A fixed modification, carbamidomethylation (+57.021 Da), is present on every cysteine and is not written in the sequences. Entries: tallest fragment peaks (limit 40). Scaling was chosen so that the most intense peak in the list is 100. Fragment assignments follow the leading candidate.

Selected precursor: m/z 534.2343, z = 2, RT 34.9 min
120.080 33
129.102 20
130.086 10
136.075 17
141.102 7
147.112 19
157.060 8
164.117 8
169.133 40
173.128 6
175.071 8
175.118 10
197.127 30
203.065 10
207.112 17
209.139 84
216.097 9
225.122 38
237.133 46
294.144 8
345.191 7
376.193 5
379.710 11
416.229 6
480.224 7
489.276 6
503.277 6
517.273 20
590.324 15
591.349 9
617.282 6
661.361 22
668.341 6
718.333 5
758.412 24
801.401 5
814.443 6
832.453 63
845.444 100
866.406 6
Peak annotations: 120.08 = imm. F; 129.10 = y1-H2O; 130.09 = y1-NH3; 147.11 = y1; 175.07 = a2; 203.07 = b2; 294.14 = y2; 416.23 = y3-CH4SO; 480.22 = y3; 617.28 = y4; 718.33 = y5; 801.40 = y6-CH4SO
Likeliest peptide: SDFTHWM[Oxidation]K (confidence 90%)
PTMs: oxidation on M7
Monoisotopic mass: 1066.4542 Da
Precursor mass error: -0.2 ppm
Intensity explained: 18%
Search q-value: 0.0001
Protein: Nebulin (Neb, A0A571BF58)
Residues: 1677-1684
Species: Mus musculus
Observed mass: 1066.454 Da
Order not shown by the fragments: S1-D2

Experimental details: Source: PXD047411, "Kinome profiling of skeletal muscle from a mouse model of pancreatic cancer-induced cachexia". Organism of origin: Mus musculus. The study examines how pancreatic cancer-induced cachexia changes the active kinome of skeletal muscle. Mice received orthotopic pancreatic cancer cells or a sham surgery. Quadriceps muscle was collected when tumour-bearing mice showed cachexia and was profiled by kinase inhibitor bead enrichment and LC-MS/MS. Recorded for this sample: strain: C57BL/6J; material: quadriceps muscle; extract: multiplexed kinase inhibitor bead enrichment. Proteins were subjected to digestion with trypsin. The mass spectrometer used was Q Exactive HF, with HCD as the fragmentation method.